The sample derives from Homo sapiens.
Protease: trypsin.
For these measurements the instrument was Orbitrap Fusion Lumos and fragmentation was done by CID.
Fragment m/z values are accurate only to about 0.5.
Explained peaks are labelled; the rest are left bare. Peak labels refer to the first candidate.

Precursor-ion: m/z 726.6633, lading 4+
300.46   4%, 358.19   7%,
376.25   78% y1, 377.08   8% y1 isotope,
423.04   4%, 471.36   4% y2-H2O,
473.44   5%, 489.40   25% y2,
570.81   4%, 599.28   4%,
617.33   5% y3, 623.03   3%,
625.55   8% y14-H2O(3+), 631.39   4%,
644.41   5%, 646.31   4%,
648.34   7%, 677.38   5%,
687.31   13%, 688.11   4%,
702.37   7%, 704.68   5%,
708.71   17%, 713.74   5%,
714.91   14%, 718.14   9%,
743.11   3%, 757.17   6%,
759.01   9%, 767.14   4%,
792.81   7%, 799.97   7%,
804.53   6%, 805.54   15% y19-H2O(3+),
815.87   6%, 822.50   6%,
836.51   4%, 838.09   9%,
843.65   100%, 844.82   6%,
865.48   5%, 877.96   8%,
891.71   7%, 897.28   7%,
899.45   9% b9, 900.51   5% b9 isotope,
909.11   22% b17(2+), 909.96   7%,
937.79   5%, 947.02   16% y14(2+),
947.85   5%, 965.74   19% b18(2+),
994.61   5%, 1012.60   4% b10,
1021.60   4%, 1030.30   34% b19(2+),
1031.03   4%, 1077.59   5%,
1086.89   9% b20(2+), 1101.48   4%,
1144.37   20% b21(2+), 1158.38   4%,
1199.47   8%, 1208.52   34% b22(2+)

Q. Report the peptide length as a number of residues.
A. 24 amino acid residues.

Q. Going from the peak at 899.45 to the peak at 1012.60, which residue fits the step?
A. With a residue mass of 113.08, leucine or isoleucine (L/I) matches the gap of 113.15.

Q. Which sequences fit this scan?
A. TISAVGEQLLPTVEHLQLELDQLK(tmt)
Confidence in the match: almost certain

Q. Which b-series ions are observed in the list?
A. b9, b10, b17, b18, b19, b20, b21 and b22.

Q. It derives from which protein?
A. SUN domain-containing protein 1 (SUN1, O94901), residues 463 to 486.

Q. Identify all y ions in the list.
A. y1, y2, y3 and y14.